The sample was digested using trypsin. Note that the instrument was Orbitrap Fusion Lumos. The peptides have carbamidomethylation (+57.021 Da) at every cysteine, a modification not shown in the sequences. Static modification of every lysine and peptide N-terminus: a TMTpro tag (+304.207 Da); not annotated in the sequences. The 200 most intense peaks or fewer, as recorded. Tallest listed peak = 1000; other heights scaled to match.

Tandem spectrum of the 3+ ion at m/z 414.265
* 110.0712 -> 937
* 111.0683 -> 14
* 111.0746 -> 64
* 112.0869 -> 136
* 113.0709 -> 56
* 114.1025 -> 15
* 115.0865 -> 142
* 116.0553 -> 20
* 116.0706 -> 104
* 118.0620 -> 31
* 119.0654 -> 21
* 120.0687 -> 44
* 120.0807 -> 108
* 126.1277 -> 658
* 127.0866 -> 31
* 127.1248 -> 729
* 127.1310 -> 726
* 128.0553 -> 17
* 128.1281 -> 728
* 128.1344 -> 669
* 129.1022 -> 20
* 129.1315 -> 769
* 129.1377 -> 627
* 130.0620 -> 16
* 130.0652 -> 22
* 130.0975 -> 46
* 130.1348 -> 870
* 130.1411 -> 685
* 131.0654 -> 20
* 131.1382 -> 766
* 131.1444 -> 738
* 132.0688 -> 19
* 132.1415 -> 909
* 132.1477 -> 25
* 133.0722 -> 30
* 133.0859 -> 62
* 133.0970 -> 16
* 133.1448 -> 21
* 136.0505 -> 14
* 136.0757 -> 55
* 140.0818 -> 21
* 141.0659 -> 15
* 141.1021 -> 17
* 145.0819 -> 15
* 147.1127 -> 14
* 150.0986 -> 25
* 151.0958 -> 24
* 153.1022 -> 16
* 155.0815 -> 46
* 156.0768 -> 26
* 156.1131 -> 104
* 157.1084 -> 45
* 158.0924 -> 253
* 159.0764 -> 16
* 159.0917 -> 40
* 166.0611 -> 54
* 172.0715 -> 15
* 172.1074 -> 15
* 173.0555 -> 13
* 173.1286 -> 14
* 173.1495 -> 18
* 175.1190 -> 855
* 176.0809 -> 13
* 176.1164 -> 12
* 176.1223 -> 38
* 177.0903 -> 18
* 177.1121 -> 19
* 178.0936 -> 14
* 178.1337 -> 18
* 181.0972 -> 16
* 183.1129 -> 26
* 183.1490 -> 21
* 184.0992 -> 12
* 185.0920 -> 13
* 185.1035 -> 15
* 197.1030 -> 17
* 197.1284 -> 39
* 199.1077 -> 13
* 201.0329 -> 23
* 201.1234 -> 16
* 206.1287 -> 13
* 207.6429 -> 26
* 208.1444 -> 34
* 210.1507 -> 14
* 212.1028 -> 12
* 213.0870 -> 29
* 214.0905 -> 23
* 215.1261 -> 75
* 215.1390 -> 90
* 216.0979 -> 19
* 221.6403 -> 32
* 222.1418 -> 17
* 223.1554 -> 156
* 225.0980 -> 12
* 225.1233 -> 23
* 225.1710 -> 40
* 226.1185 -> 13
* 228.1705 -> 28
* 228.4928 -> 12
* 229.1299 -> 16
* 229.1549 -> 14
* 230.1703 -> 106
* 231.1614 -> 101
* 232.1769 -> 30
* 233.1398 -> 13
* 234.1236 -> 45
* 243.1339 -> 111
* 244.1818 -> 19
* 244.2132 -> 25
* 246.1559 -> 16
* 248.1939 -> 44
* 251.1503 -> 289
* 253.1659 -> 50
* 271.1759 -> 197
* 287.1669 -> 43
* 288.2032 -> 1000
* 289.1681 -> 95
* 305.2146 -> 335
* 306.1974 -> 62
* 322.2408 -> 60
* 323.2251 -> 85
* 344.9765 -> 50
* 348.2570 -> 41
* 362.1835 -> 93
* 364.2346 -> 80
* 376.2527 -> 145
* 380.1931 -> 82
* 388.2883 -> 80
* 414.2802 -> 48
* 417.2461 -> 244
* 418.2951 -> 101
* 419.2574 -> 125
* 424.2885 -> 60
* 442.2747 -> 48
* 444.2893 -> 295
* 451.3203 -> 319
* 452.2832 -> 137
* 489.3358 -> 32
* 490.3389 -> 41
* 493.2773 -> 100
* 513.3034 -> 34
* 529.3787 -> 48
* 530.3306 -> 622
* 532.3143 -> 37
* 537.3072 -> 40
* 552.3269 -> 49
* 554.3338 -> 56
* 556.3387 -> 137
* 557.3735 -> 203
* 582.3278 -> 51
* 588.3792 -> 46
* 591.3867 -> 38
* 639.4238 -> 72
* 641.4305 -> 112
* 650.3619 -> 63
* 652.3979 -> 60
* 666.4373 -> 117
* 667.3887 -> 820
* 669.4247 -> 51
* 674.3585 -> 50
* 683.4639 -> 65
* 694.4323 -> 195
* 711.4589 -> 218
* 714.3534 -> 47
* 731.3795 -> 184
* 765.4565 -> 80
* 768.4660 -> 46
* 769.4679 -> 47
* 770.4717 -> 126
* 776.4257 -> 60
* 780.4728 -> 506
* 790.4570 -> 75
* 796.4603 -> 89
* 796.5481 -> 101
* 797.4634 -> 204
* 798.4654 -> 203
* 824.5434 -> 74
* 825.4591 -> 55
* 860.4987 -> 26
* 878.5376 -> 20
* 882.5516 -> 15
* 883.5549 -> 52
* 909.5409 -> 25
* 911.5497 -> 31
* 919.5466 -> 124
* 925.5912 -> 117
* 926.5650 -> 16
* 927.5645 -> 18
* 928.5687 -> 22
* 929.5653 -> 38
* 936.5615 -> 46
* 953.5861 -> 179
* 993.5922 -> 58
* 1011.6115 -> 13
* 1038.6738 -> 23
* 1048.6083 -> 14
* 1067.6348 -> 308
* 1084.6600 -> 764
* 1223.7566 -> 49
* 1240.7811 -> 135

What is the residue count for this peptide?
It has 7 residues.

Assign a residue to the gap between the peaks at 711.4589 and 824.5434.
The gap is 113.0845, which matches leucine or isoleucine (L/I), residue mass 113.0841.

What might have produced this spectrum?
RIHLELR
ID confidence: 99%

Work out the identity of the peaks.
  175.1190 y1
  288.2032 y2
  417.2461 y3
  530.3306 y4
  667.3887 y5
  780.4728 y6
  231.1614 b1++
  711.4589 b3
  824.5434 b4
  953.5861 b5
  157.1084 y1-H2O
  158.0924 y1-NH3
  271.1759 y2-NH3
  513.3034 y4-NH3
  650.3619 y5-NH3
  557.3735 b2-NH3
  694.4323 b3-NH3
  936.5615 b5-NH3
  683.4639 a3
  796.5481 a4
  925.5912 a5
  1240.7811 p
  215.1390 int. LE-CO
  223.1554 int. IH-CO
  225.1233 int. LE-H2O
  243.1339 int. LE
  251.1503 int. IH
  362.1835 int. HLE-H2O
  364.2346 int. IHL
  380.1931 int. HLE
  493.2773 int. IHLE
  110.0712 Imm-H
  112.0869 Imm-R-NH3
  305.2146 cleaved tag
  126.1277 tag reporter
  127.1248 tag reporter
  127.1310 tag reporter
  128.1281 tag reporter
  128.1344 tag reporter
  129.1315 tag reporter
  129.1377 tag reporter
  130.1348 tag reporter
  130.1411 tag reporter
  131.1382 tag reporter
  131.1444 tag reporter
  132.1415 tag reporter
  132.1477 tag reporter
  133.1448 tag reporter
  111.0746 Imm-H iso1
  176.1223 y1 iso1

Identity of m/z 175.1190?
Identity of m/z 175.1190: y1 - the last residue (R), charge 1+.

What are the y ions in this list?
y1, y2, y3, y4, y5 and y6.